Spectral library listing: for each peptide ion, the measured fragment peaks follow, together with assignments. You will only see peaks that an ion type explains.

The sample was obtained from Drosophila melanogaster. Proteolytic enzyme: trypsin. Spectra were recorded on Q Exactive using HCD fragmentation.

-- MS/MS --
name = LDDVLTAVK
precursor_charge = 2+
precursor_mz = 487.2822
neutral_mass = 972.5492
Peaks
[860.473, 840] y8
[745.446, 760] y7
[630.423, 303] y6
[531.351, 523] y5
[443.216, 147] b4
[418.266, 487] y4
[344.145, 500] b3
[330.130, 244] DDV internal
[328.187, 139] DVL internal
[317.219, 352] y3
[286.176, 157] LTA internal
[268.166, 248] LTA-H2O internal
[246.181, 402] y2
[229.118, 684] b2
[201.123, 999] a2
[147.113, 712] y1
[130.086, 359] y1-NH3
[129.102, 782] y1-H2O
Estimated confidence: very high, 99%

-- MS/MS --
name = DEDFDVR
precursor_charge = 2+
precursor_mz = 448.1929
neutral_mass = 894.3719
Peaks
[651.309, 403] y5
[536.283, 190] y4
[389.213, 145] y3
[378.130, 72] DFD internal
[372.188, 33] y3-NH3
[360.104, 45] b3
[274.187, 999] y2
[257.160, 81] y2-NH3
[245.076, 199] b2
[227.066, 35] b2-H2O
[217.082, 642] a2
[175.119, 400] y1
[158.092, 40] y1-NH3
[120.081, 271] immonium F
[102.055, 175] immonium E
Estimated confidence: very high, 98%

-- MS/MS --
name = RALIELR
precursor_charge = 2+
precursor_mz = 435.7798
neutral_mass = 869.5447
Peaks
[714.449, 278] y6
[696.436, 112] b6
[643.412, 114] y5
[583.355, 691] b5
[566.332, 137] b5-NH3
[555.360, 278] a5
[530.327, 99] y4
[454.315, 214] b4
[427.267, 431] prec-NH3^2+
[426.317, 84] a4
[341.227, 82] b3
[288.202, 999] y2
[271.176, 124] y2-NH3
[211.119, 119] b2-NH3
[175.119, 907] y1
[158.092, 248] y1-NH3
[157.109, 81] y1-H2O
[112.087, 205] immonium R-NH3
[102.055, 113] immonium E
Estimated confidence: very high, 99%